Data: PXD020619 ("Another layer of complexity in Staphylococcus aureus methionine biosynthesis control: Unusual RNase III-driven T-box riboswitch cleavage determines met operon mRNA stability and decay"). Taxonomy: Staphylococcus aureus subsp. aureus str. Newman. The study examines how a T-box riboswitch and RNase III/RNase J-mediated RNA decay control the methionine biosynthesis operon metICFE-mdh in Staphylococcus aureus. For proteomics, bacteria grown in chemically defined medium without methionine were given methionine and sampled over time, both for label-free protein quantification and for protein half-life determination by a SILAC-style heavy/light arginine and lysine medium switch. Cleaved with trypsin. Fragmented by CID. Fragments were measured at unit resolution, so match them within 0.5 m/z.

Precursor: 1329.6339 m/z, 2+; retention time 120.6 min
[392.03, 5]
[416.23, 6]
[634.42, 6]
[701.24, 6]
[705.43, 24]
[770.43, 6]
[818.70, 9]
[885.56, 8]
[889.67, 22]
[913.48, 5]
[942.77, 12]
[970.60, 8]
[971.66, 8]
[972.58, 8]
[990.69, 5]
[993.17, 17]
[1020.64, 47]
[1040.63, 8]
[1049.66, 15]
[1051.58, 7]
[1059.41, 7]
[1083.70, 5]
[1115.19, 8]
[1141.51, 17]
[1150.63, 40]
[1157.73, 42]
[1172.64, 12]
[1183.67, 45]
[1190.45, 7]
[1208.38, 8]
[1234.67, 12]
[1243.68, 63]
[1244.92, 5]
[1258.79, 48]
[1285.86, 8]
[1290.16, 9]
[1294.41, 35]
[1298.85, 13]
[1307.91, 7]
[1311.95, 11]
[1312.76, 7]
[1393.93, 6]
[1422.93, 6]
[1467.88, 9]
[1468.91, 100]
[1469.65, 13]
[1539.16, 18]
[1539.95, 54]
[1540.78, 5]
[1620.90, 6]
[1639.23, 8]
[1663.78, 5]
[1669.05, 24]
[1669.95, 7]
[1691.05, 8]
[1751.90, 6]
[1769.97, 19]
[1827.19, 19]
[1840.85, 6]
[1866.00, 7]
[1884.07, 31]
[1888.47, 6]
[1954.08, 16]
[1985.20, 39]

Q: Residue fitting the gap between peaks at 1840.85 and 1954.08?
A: Between the peaks lies a gap of 113.23, matching leucine or isoleucine (L/I), for which the residue mass is 113.08.

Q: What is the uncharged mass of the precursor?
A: The neutral mass is 2657.253 Da, from (m/z − 1.00728) × 2.

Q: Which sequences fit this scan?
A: GDADAMITGGTEAPITHMAIAGFSASR[+10.0083] (confident)

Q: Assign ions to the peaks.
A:
634.42: y6
705.43: y7
818.70: y8
885.56: y17²⁺ or b18²⁺
889.67: y9
942.77: y19²⁺
990.69: b11
993.17: y20²⁺
1020.64: y10
1049.66: y21²⁺
1150.63: y23²⁺
1157.73: y11
1172.64: b13-H2O
1208.38: y24²⁺
1234.67: y25-H2O²⁺
1243.68: y25²⁺
1258.79: y12
1468.91: y14
1539.95: y15
1540.78: y15 M+1
1620.90: b17-H2O
1669.05: y16
1669.95: y16 M+1
1751.90: b18-H2O
1769.97: b18 or y17
1827.19: y18
1840.85: b19
1866.00: y19-H2O
1884.07: y19
1954.08: b20
1985.20: y20